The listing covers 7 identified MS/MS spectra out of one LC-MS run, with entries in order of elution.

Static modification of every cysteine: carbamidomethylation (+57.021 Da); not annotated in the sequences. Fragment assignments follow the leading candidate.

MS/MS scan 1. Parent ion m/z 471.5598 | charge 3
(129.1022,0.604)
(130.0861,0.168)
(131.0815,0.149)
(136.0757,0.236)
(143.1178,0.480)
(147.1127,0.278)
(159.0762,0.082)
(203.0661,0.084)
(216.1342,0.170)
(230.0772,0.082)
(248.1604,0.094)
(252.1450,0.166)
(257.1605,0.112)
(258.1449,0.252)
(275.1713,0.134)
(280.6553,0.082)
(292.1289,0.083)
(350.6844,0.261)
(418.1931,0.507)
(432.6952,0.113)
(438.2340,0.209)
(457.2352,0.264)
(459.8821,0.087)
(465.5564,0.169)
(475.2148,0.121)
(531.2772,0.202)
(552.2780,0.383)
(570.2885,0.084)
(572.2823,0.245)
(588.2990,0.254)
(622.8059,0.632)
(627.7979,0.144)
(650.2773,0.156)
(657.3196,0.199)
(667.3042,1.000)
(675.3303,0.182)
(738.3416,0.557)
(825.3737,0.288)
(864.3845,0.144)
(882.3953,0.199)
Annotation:
ion	m/z
y1	147.1127
y2	275.1713
y3	438.2340
y4	552.2780
y5	667.3042
y6	738.3416
y7	825.3737
y8	882.3953
b2	216.1342
b4	418.1931
b5	531.2772
b6	588.2990
b7	675.3303
y1-H2O	129.1022
y1-NH3	130.0861
y2-H2O	257.1605
y2-NH3	258.1449
y5-NH3	650.2773
y8-H2O	864.3845
y8-H2O²⁺	432.6952
b6-H2O	570.2885
b7-H2O	657.3196
parent-H2O³⁺	465.5564
int SA-CO	131.0815
int SA	159.0762
int SD	203.0661
int DN	230.0772
int YQ	292.1289
imm(Y)	136.0757
Sequence: SKSDIGSADNYQK
Est. probability: 0.99
Chemical formula: C58H93N17O24
Bonds covered: 10 of 12
Organism: Caenorhabditis elegans

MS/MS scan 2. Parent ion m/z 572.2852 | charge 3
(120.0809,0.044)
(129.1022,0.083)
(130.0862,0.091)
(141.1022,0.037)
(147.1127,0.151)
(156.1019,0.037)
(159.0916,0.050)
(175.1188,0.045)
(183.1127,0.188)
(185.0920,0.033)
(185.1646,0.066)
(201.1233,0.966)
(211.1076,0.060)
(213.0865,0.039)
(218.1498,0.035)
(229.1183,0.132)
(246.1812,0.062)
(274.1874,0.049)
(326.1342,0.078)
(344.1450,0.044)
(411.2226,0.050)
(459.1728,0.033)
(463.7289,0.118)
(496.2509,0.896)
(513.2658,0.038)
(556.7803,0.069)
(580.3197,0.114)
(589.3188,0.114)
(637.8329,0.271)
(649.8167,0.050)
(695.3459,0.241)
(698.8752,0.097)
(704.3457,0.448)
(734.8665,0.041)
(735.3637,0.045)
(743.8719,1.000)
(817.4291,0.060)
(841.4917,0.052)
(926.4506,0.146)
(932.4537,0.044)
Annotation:
ion	m/z
y1	147.1127
y2	218.1498
y10²⁺	580.3197
y11²⁺	637.8329
y12²⁺	695.3459
y13²⁺	743.8719
y13³⁺	496.2509
b2	229.1183
y1-H2O	129.1022
y1-NH3	130.0862
y13-H2O²⁺	734.8665
y13-NH3²⁺	735.3637
b2-H2O	211.1076
a2	201.1233
int PD-CO	185.0920
int PD	213.0865
Sequence: DIPDDEIEREITAAK
Est. probability: 0.90
Chemical formula: C72H119N19O29
Bonds covered: 6 of 14
Organism: Caenorhabditis elegans

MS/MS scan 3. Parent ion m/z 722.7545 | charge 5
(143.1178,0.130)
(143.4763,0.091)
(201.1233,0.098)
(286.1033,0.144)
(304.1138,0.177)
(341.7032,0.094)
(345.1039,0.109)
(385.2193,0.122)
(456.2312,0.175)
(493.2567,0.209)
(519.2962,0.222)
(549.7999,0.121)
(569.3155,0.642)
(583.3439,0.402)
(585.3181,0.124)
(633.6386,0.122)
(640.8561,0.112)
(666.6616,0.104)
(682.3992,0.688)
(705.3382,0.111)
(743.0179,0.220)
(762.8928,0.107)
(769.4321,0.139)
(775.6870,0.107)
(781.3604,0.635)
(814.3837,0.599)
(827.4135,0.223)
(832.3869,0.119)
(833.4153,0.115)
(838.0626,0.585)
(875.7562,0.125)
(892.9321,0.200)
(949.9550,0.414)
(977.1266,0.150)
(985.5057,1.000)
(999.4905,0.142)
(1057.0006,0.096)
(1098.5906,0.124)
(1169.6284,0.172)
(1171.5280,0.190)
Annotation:
ion	m/z
y10²⁺	519.2962
y11²⁺	583.3439
y12²⁺	640.8561
y14²⁺	762.8928
y15²⁺	827.4135
y16²⁺	892.9321
y17²⁺	949.9550
y17³⁺	633.6386
y18²⁺	999.4905
y18³⁺	666.6616
y19²⁺	1057.0006
y20³⁺	743.0179
y21²⁺	1171.5280
y21³⁺	781.3604
y22³⁺	814.3837
y23³⁺	838.0626
y24³⁺	875.7562
b4	456.2312
b5	569.3155
b6	682.3992
b6²⁺	341.7032
b7	769.4321
b7²⁺	385.2193
b9	985.5057
b9²⁺	493.2567
b10	1098.5906
b10²⁺	549.7999
b11	1169.6284
b11²⁺	585.3181
int IS	201.1233
int STD-H2O	286.1033
int STD	304.1138
int DND	345.1039
Sequence: RNANLISTDIAVDNDVNMEEDDKPGPSRPATVR
Est. probability: 0.99
Chemical formula: C148H245N47O56S
Bonds covered: 18 of 32
Organism: Caenorhabditis elegans

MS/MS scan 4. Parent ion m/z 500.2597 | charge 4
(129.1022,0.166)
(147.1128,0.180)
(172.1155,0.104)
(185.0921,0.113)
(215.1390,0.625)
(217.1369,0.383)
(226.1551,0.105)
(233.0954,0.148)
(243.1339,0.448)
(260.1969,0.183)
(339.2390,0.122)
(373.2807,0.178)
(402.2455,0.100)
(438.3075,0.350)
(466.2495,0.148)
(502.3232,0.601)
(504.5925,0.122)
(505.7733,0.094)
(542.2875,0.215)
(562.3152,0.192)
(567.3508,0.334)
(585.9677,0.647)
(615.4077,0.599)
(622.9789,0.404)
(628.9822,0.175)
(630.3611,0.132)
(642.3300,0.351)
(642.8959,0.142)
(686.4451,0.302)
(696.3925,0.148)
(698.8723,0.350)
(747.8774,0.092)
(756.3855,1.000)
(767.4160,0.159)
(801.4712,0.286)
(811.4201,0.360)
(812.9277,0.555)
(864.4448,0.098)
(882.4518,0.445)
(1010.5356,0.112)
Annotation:
ion	m/z
y3	402.2455
y5	630.3611
y6	767.4160
y8	1010.5356
y8²⁺	505.7733
y9²⁺	562.3152
y10²⁺	642.3300
y11²⁺	698.8723
y11³⁺	466.2495
y12²⁺	756.3855
y12³⁺	504.5925
y13²⁺	812.9277
y13³⁺	542.2875
y14³⁺	585.9677
y15³⁺	628.9822
b2	243.1339
y12-NH3²⁺	747.8774
a2	215.1390
Sequence: IEMLDLCLKDHEVNIR
Est. probability: 0.99
Chemical formula: C85H144N24O27S2
Bonds covered: 11 of 15
Organism: Caenorhabditis elegans

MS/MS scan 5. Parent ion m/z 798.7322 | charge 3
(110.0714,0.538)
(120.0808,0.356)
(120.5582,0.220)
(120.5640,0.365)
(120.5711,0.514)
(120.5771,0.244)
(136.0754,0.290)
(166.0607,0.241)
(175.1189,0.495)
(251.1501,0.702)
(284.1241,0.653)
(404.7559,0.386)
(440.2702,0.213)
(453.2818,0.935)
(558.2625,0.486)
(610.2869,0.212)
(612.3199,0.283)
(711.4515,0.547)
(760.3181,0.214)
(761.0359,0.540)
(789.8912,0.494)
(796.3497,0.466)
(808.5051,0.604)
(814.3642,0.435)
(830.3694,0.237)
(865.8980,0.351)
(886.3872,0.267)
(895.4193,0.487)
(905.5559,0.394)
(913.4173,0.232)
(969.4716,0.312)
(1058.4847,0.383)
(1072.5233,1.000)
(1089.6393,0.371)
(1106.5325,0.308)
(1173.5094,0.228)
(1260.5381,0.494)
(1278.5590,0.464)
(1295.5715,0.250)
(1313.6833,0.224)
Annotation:
ion	m/z
y1	175.1189
y3	440.2702
y5	612.3199
y8	969.4716
y9	1106.5325
y18²⁺	1072.5233
y19³⁺	761.0359
b2	251.1501
imm(H)	110.0714
imm(F)	120.0808
imm(Y)	136.0754
Sequence: IHGDLESYIFLHELDGDKHR
Est. probability: 0.90
Chemical formula: C107H160N30O33
Bonds covered: 7 of 19
Organism: Caenorhabditis elegans

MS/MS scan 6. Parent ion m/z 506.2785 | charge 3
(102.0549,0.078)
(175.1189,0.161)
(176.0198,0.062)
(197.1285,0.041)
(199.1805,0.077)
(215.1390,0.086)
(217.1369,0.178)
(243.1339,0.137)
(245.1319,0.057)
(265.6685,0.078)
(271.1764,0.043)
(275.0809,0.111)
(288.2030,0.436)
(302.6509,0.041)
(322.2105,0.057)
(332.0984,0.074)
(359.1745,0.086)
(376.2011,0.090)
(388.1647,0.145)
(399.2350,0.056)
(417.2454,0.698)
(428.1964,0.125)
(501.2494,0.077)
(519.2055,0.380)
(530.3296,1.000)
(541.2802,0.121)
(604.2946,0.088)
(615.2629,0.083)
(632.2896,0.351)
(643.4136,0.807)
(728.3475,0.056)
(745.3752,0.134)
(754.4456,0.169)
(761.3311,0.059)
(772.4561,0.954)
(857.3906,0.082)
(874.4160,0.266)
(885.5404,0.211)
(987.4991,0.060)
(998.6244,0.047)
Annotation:
ion	m/z
y1	175.1189
y2	288.2030
y3	417.2454
y4	530.3296
y4²⁺	265.6685
y5	643.4136
y5²⁺	322.2105
y6	772.4561
y7	885.5404
y8	998.6244
b2	245.1319
b3	359.1745
b4	519.2055
b5	632.2896
b6	745.3752
b7	874.4160
b8	987.4991
y2-NH3	271.1764
y3-H2O	399.2350
y6-H2O	754.4456
b5-NH3	615.2629
b6-NH3	728.3475
b7-NH3	857.3906
a2	217.1369
a5	604.2946
int LE-CO	215.1390
int LE	243.1339
int NC	275.0809
int INC	388.1647
int INCL	501.2494
imm(E)	102.0549
Sequence: MINCLLELLELR
Est. probability: 0.99
Chemical formula: C66H117N17O19S2
Bonds covered: 10 of 11
Organism: Caenorhabditis elegans

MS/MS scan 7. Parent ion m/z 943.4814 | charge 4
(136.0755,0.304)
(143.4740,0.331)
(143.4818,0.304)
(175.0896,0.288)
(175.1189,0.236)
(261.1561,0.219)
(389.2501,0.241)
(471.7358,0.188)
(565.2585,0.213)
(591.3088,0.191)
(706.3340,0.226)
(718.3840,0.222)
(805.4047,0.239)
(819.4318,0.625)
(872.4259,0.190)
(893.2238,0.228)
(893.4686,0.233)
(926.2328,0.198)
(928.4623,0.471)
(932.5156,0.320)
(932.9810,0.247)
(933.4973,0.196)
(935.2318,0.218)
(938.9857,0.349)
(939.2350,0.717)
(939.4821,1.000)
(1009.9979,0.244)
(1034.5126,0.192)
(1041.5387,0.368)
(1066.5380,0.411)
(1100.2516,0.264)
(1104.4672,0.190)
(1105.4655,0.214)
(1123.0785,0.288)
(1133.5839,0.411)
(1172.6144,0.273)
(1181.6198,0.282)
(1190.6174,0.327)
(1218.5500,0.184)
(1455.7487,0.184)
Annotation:
ion	m/z
y2	261.1561
y3	389.2501
y5	591.3088
y6	706.3340
y7	805.4047
y8²⁺	471.7358
y9	1041.5387
y13	1455.7487
y29³⁺	1100.2516
b17²⁺	928.4623
b18²⁺	1009.9979
b19²⁺	1066.5380
b20²⁺	1123.0785
a2	175.0896
parent-H2O⁴⁺	938.9857
parent-NH3⁴⁺	939.2350
imm(Y)	136.0755
parent-NH3⁴⁺+i	939.4821
Sequence: AMNGVTEKDRPSVEEVIYLLAATELVHVDSDKNK
Est. probability: 0.90
Chemical formula: C163H268N44O56S
Bonds covered: 13 of 33
Organism: Caenorhabditis elegans

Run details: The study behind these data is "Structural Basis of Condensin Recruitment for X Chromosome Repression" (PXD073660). Sample source (organism): Caenorhabditis elegans. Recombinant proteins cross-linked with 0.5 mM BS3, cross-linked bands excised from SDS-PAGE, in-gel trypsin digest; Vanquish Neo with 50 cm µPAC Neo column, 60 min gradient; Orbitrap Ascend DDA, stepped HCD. Experimental condition: treatment: BS3 cross-linking; dose: 0.5 mM BS3; extract: in-gel trypsin digest of cross-linked bands. Cleaved with trypsin. Run on Orbitrap Ascend.